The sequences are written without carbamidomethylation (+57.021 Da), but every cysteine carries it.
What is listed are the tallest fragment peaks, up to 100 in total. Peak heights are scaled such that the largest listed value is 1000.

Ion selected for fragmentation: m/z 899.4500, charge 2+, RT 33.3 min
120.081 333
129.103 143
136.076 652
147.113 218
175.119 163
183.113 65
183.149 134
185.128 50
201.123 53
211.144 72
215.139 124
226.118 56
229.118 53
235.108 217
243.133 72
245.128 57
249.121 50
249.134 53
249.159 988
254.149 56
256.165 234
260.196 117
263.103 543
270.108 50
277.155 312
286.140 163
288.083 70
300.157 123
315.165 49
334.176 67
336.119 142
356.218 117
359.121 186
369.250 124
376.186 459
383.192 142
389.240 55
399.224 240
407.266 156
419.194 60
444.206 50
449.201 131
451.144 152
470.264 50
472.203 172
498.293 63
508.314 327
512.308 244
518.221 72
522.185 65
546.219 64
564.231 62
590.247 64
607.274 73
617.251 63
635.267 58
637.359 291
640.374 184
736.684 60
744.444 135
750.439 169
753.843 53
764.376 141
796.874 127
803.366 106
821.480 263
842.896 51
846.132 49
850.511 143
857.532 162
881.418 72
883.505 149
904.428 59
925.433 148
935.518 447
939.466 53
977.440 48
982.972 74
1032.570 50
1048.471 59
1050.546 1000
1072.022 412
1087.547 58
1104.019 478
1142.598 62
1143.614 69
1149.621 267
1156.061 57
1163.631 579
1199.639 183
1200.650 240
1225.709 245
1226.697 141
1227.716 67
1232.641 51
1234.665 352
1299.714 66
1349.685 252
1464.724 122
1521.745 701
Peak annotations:
- 120.081: imm F
- 129.103: y1-H2O
- 136.076: imm Y
- 147.113: y1
- 185.128: int AL
- 201.123: int LD-CO
- 215.139: int LQ(deam)-CO
- 229.118: int LD
- 243.133: int LQ(deam)
- 249.121: int TF
- 249.159: a2
- 260.196: y2
- 277.155: b2
- 288.083: int GDD
- 300.157: int DAL
- 334.176: b3
- 336.119: int YGD
- 359.121: int GDDA
- 407.266: y3
- 449.201: b4
- 451.144: int YGDD
- 508.314: y4
- 546.219: b5-H2O
- 564.231: b5
- 607.274: a6
- 617.251: b6-H2O
- 635.267: b6
- 637.359: y5
- 750.439: y6
- 821.480: y7
- 935.518: y8
- 1050.546: y9
- 1163.631: y10
- 1234.665: y11
- 1349.685: y12
- 1464.724: y13
- 1521.745: y14
Putative peptide: LYGDDALDNALQ(deam)TFIK
P(correct): 99%
Competing matches: none in contention
Molecular formula: C81H124N18O28
Monoisotopic mass: 1796.8832 Da
Backbone bonds with an ion: 14 of 15
Protein match: Exportin-7 (XPO7, Q9UIA9)

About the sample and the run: Material from Homo sapiens was analysed. Experimental condition: run type: fraction series; strain: HEK293; material: cells; fraction: 04. The proteins underwent trypsin digestion. For these spectra the fragmentation method was HCD.